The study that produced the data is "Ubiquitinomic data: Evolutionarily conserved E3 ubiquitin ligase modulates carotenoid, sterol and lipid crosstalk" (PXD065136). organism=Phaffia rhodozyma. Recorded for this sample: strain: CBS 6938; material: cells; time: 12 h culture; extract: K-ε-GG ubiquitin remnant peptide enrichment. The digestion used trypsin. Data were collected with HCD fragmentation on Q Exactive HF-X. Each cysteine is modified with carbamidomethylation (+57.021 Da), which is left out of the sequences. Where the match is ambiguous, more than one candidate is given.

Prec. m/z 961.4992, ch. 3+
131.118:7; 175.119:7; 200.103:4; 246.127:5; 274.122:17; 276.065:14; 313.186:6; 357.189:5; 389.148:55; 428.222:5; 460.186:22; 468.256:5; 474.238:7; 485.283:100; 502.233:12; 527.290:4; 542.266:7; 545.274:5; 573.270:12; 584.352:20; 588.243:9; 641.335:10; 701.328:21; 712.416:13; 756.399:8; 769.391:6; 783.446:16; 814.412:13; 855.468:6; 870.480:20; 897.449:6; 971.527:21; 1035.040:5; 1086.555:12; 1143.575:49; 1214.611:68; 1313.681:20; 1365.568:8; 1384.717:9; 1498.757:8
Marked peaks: y1 at 175.119, int(AQ) at 200.103, a2 at 246.127, b2 at 274.122, int(CD) at 276.065, int(LAQ) at 313.186, int(NK[GG]) at 357.189, b3 at 389.148, int(K[GG]NA) at 428.222, int(CDLA) at 460.186, y5-NH3 at 468.256, a4 at 474.238, y5 at 485.283, b4 at 502.233, int(K[GG]NAV) at 527.290, int(NK[GG]NA) at 542.266, a5 at 545.274, b5 at 573.270, y6 at 584.352, b6 at 701.328, y7 at 712.416, y8 at 783.446, b7 at 814.412, y9 at 870.480, b8-H2O at 897.449, y10 at 971.527, y20++ at 1035.040, y11 at 1086.555, y12 at 1143.575, y13 at 1214.611, y14 at 1313.681, b11 at 1384.717, b12 at 1498.757
Potential peptides: {"ICDLAQITINK[GG]NAVAGDTSAQVPGGVR": "99%"}
Mods: a diglycine remnant of ubiquitin on K11
Chemical formula: C120H204N38O42S
Error: +1.4 ppm
Cleavages seen: 19 of 26
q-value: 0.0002
Protein match: Serine hydroxymethyltransferase (A0A0F7SJC7)
Species: Phaffia rhodozyma